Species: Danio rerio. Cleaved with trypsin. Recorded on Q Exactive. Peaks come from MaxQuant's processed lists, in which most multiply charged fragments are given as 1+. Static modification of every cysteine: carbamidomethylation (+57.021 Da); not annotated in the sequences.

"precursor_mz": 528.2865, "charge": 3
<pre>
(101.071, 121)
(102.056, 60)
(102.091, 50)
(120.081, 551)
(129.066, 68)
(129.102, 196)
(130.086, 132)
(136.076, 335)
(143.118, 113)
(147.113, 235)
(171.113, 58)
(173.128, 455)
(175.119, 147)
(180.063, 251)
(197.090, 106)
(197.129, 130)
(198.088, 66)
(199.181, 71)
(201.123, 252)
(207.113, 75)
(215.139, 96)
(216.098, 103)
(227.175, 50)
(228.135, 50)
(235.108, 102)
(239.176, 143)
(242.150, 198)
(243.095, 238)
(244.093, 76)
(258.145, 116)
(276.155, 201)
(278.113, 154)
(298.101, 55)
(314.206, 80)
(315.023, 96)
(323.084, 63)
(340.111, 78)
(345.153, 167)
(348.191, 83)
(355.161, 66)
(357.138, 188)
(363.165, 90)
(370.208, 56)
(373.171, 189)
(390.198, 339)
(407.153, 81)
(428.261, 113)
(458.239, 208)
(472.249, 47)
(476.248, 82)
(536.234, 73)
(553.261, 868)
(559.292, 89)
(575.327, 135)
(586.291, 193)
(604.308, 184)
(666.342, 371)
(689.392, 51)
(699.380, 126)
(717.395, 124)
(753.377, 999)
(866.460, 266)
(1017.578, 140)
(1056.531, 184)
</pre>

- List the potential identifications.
  AGIQSFLLSIYNEK
Confidence: 0.99

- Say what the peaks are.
  147.11	y1+
276.16	y2+
390.20	y3+
553.26	y4+
666.34	y5+
753.38	y6+
866.46	y7+
129.07	b2+
242.15	b3+
370.21	b4+
604.31	b6+
717.40	b7+
129.10	y1-H2O+
130.09	y1-NH3+
258.15	y2-H2O+
373.17	y3-NH3+
536.23	y4-NH3+
699.38	b7-H2O+
101.07	a2+
143.12	internal GI-CO
171.11	internal GI
173.13	internal LS-CO
198.09	internal QS-H2O
199.18	internal LL-CO
201.12	internal LS
207.11	internal SF-CO
216.10	internal QS
227.18	internal LL
235.11	internal SF
244.09	internal NE
278.11	internal YN
314.21	internal LLS
345.15	internal QSF-H2O
348.19	internal SFL
363.17	internal QSF
407.15	internal YNE
476.25	internal IQSF
102.06	imm(E)
120.08	imm(F)
136.08	imm(Y)

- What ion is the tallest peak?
  m/z 753.377 is due to y6+, that is, the last 6 residues (SIYNEK), charge 1+.

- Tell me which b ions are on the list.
  b2, b3, b4, b6 and b7.

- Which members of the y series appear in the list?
  y1, y2, y3, y4, y5, y6 and y7.

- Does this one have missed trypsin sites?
  Count: 0.